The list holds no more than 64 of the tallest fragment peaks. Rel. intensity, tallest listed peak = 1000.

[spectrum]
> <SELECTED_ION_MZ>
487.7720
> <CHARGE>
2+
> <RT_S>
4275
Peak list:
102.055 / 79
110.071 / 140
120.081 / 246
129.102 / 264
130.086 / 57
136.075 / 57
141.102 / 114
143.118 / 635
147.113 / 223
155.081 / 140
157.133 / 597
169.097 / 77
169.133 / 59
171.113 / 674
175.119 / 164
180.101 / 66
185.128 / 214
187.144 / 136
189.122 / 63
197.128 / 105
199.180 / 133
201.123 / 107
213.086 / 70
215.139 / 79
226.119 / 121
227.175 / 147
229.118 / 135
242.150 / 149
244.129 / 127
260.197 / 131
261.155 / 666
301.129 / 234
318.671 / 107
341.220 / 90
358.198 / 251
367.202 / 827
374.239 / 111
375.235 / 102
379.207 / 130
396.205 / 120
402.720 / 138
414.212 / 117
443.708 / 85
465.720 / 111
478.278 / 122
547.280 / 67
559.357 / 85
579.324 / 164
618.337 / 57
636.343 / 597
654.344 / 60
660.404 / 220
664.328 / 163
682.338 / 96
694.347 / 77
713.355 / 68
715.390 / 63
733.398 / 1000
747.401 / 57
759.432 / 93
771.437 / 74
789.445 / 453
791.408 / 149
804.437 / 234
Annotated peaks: 175.119 [y1]; 379.207 [y3]; 478.278 [y4]; 579.324 [y5]; 636.343 [y6]; 733.398 [y7]; 367.202 [y7^2]; 804.437 [y8]; 402.720 [y8^2]; 171.113 [b2]; 242.150 [b3]; 618.337 [y6-H2O]; 715.390 [y7-H2O]; 358.198 [y7-H2O^2]; 143.118 [a2]; 141.102 [int(AP-CO)]; 155.081 [int(PG)]; 157.133 [int(IA-CO)]; 169.097 [int(AP)]; 185.128 [int(IA)]; 201.123 [int(TV)]; 226.119 [int(APG)]; 120.081 [imm F]
Best match: GIAPGTVFGR - high, 99%
Formula: C44H71N13O12 | Calculated monoisotopic mass: 973.5345 Da | Mass error: -5.2 ppm | Share of listed intensity explained: 55% | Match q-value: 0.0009 | Stretches of unproven order: G1-I2, F8-G9

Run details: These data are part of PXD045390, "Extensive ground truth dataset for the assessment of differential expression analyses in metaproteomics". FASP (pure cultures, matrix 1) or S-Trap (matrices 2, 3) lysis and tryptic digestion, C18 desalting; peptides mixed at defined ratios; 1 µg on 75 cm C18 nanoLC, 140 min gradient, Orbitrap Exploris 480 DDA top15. Digestion was done with trypsin. Instrument used: Orbitrap Exploris 480. Fragmentation used: HCD.